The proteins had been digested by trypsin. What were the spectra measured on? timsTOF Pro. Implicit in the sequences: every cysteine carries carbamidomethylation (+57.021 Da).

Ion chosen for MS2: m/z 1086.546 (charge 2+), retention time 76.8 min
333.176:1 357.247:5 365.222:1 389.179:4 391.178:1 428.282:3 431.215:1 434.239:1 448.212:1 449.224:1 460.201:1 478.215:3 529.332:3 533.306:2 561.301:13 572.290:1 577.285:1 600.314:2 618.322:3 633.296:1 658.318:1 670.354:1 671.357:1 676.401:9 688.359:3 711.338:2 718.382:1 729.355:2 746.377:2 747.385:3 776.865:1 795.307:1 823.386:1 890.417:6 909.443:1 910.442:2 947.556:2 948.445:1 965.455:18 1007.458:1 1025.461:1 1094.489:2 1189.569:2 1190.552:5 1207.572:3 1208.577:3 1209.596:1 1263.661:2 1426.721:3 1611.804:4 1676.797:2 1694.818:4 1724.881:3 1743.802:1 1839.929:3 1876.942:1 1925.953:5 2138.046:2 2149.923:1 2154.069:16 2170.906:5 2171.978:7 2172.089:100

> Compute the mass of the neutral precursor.
The expression (m/z − 1.00728) × 2 evaluates to 2171.077 Da.

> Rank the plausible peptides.
1. VFSNIGGAYDSNTGIFTAPIK | confident, 99%

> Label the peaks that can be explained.
357.25	y3
428.28	y4
448.21	b4
529.33	y5
533.31	a5
561.30	b5
600.31	b6-H2O
618.32	b6
658.32	b7-NH3
676.40	y6
718.38	a8
729.36	b8-NH3
746.38	b8
909.44	b9
910.44	b9 M+1
947.56	y9
1007.46	b10-NH3
1094.49	b11-NH3
1263.66	y12
1426.72	y13
1611.80	y16
1724.88	y17
1925.95	y19
2172.09	prec

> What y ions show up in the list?
y3, y4, y5, y6, y9, y12, y13, y16, y17 and y19.

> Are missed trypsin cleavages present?
Zero.